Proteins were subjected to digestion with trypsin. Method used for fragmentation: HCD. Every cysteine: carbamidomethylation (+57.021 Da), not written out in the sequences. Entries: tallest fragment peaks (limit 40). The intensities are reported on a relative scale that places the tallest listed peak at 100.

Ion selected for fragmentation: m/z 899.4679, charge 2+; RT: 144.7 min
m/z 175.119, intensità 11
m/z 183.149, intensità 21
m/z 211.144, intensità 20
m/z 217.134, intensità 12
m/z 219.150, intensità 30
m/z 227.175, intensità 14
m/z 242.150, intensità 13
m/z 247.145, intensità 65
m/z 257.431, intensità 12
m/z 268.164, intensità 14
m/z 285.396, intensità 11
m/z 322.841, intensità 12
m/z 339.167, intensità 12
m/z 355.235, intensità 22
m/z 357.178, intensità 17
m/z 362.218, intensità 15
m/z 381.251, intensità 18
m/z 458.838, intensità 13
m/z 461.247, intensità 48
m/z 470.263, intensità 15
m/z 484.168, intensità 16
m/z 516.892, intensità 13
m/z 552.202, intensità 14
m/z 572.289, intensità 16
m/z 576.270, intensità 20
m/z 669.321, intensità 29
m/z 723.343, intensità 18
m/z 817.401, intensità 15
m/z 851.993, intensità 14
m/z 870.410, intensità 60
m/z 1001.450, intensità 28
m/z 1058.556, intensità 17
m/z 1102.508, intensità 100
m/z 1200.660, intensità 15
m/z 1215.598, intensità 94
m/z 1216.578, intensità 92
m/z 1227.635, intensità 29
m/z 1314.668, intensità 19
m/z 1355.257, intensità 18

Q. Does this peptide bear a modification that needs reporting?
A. None to report.

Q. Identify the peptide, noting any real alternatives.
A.
1) LLQEVLTMFFDQASR (0.99)

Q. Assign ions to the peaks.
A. 175.119 -> y1 | 227.175 -> b2 | 242.150 -> LQ internal | 339.167 -> QEV-H2O internal | 355.235 -> b3 | 357.178 -> QEV internal | 461.247 -> y4 | 470.263 -> LQEV internal | 576.270 -> y5 | 723.343 -> y6 | 870.410 -> y7 | 1001.450 -> y8 | 1058.556 -> b9-NH3 | 1102.508 -> y9 | 1215.598 -> y10 | 1314.668 -> y11

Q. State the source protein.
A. Sensory/regulatory protein RpfC (B9G79_09910, A0A1Z3NDD2, Bdellovibrio bacteriovorus), residues 346 to 360.

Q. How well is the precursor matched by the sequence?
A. Using the theoretical m/z of 899.4638, one obtains an error of +4.5 ppm.

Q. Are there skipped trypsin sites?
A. None present.